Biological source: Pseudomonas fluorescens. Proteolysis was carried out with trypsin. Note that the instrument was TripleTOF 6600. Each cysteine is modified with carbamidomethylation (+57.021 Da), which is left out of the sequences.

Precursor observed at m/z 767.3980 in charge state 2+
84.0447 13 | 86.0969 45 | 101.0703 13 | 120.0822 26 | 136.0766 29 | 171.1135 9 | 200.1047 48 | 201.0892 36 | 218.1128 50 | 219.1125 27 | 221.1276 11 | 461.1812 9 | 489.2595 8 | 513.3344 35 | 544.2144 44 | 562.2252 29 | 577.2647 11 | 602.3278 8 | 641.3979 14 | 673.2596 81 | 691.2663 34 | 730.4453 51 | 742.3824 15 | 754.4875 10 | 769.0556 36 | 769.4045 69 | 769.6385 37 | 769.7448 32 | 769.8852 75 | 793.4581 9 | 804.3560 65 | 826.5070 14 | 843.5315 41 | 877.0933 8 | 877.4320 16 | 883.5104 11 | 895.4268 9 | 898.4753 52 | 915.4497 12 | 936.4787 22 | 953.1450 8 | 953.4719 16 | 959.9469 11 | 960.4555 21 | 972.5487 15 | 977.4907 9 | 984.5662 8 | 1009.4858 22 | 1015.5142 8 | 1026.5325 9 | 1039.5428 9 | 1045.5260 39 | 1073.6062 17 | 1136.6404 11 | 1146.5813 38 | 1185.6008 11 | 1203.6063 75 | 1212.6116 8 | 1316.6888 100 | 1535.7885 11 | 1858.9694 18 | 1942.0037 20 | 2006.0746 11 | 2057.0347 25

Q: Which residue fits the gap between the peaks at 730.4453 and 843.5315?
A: The distance between the peaks is 113.0862, which fits the residue mass of leucine or isoleucine (L/I), 113.0841.

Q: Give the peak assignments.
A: 218.1128 is y2, 489.2595 is y5, 730.4453 is y7, 843.5315 is y8, 1073.6062 is y10, 461.1812 is b3, 562.2252 is b4, 691.2663 is b5, 804.3560 is b6, 1045.5260 is b8, 1146.5813 is b9, 1203.6063 is b10, 1316.6888 is b11, 200.1047 is y2-H2O, 201.0892 is y2-NH3, 826.5070 is y8-NH3, 544.2144 is b4-H2O, 673.2596 is b5-H2O, 1185.6008 is b10-H2O, 84.0447 is a1, 171.1135 is int(GI), 86.0969 is imm(L/I), 101.0703 is imm(Q), 136.0766 is imm(Y)

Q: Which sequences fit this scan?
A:
- [Gln->pyro-Glu]-QWYTEIKITGIQA | 99%